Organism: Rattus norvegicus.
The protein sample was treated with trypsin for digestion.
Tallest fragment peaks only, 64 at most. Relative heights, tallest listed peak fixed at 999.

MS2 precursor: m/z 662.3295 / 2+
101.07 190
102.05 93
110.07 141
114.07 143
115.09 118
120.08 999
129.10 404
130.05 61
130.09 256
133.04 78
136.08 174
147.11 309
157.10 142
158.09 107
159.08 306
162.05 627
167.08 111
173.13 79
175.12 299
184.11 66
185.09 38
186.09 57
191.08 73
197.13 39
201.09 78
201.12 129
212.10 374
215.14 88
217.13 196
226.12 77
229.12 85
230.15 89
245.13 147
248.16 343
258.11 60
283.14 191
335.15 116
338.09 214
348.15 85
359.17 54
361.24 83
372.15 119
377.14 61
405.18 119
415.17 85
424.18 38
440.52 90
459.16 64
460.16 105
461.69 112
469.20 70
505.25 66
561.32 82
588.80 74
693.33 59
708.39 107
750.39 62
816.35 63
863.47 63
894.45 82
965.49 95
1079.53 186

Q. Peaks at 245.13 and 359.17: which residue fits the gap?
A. The distance between the peaks is 114.04, which fits the residue mass of asparagine (N), 114.04.

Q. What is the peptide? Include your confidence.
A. FPNAE(cam)FAEITK
Chance of being right: 90%

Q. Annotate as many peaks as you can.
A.
102.05,Imm-E
120.08,Imm-F
129.10,y1-H2O
130.09,y1-NH3
147.11,y1
217.13,a2
230.15,y2-H2O
245.13,b2
248.16,y2
283.14,int(PNA)
348.15,int(FAE)
359.17,b3
361.24,y3
372.15,int(NAE(cam))
405.18,int(AE(cam)F)
469.20,int(PNAE(cam))
561.32,y5
588.80,y10++
708.39,y6
894.45,y7
965.49,y8
1079.53,y9

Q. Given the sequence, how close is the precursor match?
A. Taking 662.3326 as the calculated m/z, the error equals -4.7 ppm.

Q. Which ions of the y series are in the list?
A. y1, y2, y3, y5, y6, y7, y8, y9 and y10.

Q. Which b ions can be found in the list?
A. b2 and b3.

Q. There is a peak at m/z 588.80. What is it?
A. m/z 588.80 = y10++; the last 10 residues (PNAEFAEITK), charge 2+.